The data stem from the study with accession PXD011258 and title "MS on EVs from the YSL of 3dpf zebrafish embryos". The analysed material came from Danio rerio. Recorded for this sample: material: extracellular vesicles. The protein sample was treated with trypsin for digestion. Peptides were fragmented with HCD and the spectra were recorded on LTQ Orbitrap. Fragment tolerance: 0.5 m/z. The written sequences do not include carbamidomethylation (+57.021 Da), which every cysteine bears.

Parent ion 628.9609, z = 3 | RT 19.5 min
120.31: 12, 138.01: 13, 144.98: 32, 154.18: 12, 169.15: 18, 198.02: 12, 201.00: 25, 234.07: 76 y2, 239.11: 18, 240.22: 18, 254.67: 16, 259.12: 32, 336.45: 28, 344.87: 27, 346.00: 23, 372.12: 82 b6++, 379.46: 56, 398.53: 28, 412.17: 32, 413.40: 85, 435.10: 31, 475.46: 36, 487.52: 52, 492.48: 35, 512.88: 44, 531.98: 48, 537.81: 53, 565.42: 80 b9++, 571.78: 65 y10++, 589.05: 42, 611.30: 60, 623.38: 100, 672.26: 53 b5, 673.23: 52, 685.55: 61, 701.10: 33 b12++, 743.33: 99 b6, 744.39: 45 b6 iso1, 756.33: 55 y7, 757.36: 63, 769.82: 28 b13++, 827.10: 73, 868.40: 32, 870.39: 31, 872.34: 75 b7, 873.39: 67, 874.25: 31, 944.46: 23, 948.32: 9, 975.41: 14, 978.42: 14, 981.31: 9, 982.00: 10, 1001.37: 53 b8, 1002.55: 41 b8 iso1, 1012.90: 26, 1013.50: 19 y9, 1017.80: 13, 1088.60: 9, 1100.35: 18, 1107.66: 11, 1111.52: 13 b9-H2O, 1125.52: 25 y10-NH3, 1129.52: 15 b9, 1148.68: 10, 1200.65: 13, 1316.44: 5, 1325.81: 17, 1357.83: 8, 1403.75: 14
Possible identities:
1) [Acetyl]-RQSEEAEEQANSHLSK | 45%